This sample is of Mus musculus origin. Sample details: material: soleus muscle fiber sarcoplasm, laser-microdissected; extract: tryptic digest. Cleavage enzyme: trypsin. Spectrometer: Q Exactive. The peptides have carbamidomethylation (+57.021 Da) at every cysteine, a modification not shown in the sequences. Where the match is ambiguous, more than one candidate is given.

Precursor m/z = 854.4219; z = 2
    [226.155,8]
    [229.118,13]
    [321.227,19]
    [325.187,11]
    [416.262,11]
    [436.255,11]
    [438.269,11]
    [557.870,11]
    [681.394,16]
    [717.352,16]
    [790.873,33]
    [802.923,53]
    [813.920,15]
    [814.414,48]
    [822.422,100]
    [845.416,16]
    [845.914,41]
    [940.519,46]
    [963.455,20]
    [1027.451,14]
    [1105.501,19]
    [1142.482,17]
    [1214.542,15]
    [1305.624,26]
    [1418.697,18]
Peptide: KPLNIDYM[Oxidation]GEDQLR (90%)
Mods: oxidation on M8
Formula: C73H118N20O25S
Precursor error: -0.3 ppm
Bonds covered: 5 of 13
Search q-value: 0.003
Taxon: Mus musculus
Neutral mass: 1706.829 Da
Residues the ladder does not order: K1-P2, L3-I5, Y7-M8, G9-D11, Q12-R14
Peak annotations:
    [226.155,8] b2
    [229.118,13] unknown
    [321.227,19] b3-H2O
    [325.187,11] internal PLN
    [416.262,11] y3
    [436.255,11] b4-NH3
    [438.269,11] internal PLNI
    [557.870,11] unknown
    [681.394,16] b6
    [717.352,16] y6
    [790.873,33] unknown
    [802.923,53] unknown
    [813.920,15] unknown
    [814.414,48] unknown
    [822.422,100] precursor-CH4SO++
    [845.416,16] precursor-H2O++
    [845.914,41] precursor-NH3++
    [940.519,46] unknown
    [963.455,20] y8-CH4SO
    [1027.451,14] y8
    [1105.501,19] unknown
    [1142.482,17] y9
    [1214.542,15] unknown
    [1305.624,26] unknown
    [1418.697,18] y12-CH4SO